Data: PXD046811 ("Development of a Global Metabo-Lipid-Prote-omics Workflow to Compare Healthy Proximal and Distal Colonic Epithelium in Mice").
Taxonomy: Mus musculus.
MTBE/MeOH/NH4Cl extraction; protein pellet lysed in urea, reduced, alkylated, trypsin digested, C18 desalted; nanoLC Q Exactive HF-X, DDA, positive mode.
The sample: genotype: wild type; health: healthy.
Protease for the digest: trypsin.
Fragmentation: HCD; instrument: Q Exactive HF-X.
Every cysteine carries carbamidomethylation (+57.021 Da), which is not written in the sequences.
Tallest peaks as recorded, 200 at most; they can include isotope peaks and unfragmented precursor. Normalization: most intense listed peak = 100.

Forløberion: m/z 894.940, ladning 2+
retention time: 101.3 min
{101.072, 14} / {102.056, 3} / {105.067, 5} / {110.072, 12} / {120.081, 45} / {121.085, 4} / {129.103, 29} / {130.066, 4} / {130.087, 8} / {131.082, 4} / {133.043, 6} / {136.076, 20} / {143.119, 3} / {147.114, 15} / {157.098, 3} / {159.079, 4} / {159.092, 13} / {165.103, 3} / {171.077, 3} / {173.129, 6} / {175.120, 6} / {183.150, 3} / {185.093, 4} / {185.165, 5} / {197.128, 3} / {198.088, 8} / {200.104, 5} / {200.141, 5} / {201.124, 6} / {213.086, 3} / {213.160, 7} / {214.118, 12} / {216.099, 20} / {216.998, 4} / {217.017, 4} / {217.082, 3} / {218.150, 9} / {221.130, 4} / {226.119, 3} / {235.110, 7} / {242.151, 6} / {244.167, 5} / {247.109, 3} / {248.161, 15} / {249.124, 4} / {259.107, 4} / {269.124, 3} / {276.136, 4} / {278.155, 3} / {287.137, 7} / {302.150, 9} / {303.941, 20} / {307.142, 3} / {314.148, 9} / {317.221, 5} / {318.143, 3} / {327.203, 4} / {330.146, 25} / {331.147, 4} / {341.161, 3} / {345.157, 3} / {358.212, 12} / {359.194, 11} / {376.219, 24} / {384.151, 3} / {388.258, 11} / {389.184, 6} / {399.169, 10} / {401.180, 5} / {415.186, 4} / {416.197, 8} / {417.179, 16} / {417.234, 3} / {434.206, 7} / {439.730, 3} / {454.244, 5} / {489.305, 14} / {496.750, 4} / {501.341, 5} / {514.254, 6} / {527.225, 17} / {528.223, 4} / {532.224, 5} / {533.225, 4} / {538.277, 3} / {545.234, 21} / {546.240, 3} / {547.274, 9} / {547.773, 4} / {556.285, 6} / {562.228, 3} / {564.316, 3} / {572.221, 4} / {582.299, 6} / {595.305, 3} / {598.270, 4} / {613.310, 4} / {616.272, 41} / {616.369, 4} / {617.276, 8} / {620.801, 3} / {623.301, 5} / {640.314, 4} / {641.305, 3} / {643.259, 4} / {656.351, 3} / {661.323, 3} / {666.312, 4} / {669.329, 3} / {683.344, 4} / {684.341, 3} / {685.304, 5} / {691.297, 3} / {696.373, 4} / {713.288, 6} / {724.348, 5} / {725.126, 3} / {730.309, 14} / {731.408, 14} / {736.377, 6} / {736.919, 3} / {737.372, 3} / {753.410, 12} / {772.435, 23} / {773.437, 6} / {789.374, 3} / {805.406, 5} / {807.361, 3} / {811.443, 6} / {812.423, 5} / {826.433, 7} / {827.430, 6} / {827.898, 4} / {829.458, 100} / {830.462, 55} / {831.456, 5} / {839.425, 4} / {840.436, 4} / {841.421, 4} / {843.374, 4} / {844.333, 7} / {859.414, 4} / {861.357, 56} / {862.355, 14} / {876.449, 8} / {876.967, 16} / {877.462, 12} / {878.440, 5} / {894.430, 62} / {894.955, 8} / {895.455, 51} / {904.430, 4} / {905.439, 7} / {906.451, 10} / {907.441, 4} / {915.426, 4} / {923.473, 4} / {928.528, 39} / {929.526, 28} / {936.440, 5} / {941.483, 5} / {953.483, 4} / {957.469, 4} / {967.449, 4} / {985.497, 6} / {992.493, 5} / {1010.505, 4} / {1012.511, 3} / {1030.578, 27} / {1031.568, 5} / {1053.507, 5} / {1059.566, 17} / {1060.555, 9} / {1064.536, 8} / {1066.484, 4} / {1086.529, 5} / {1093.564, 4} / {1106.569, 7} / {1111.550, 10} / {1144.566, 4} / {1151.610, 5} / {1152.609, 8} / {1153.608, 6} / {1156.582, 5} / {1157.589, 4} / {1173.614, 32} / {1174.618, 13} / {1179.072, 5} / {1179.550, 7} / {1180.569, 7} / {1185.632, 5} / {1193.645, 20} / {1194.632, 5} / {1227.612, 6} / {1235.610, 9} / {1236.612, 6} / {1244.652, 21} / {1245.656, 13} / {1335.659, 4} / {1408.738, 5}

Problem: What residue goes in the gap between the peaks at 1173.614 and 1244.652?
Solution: The spacing comes out at 71.038. That corresponds to alanine (A), residue mass 71.037.

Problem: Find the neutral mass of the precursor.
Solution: Neutral mass = 2 × (m/z − 1.00728) = 1787.865 Da.

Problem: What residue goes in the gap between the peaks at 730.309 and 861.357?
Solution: Gap 131.048: methionine (M), residue mass 131.040.

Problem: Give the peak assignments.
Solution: [(147.114, "y1 +K"), (248.161, "y2 +T"), (376.219, "y3 +Q"), (489.305, "y4 +I"), (772.435, "y6 +PW"), (829.458, "y7 +G"), (928.528, "y8 +V"), (1059.566, "y9 +M"), (1173.614, "y10 +N"), (1244.652, "y11 +A"), (839.425, "y15++"), (259.107, "b2 +[Gln->pyro-Glu]-QF"), (330.146, "b3 +A"), (417.179, "b4 +S"), (545.234, "b5 +Q"), (616.272, "b6 +A"), (730.309, "b7 +N"), (861.357, "b8 +M"), (129.103, "y1-H2O"), (130.087, "y1-NH3"), (358.212, "y3-H2O"), (359.194, "y3-NH3"), (811.443, "y7-H2O"), (812.423, "y7-NH3"), (1156.582, "y10-NH3"), (1227.612, "y11-NH3"), (399.169, "b4-H2O"), (527.225, "b5-H2O"), (598.270, "b6-H2O"), (713.288, "b7-NH3"), (844.333, "b8-NH3"), (302.150, "a3"), (389.184, "a4"), (131.082, "int(AS-CO)"), (157.098, "int(VG)"), (159.079, "int(AS)"), (198.088, "int(SQ-H2O)"), (200.104, "int(QA)"), (216.099, "int(SQ)"), (269.124, "int(ASQ-H2O)"), (287.137, "int(ASQ)"), (314.148, "int(QAN)"), (341.161, "int(GPW)"), (345.157, "int(NMV)"), (401.180, "int(SQAN)"), (416.197, "int(ANMV)"), (434.206, "int(FASQ)"), (454.244, "int(GPWI)"), (101.072, "immonium Q"), (120.081, "immonium F"), (159.092, "immonium W"), (121.085, "immonium F isotope"), (331.147, "b3 isotope"), (546.240, "b5 isotope"), (617.276, "b6 isotope"), (773.437, "y6 isotope"), (862.355, "b8 isotope"), (1157.589, "y10-NH3 isotope"), (1174.618, "y10 isotope"), (1245.656, "y11 isotope")]

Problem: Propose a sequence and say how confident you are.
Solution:
- [Gln->pyro-Glu]-QFASQANMVGPWIQTK [99%]
Probable second peptide in the scan: QIHNFISTSTFSQYTVVDDIAVAK, charge 3, m/z 895.45; its peaks: y2 218.150, b2 242.151, y3 317.221, y4 388.258, y5 501.341, y6 616.369, b6 753.410, y8 830.462, b7 840.436, y9 929.526, b8 941.483, y10 1030.578, y11 1193.645, y13 1408.738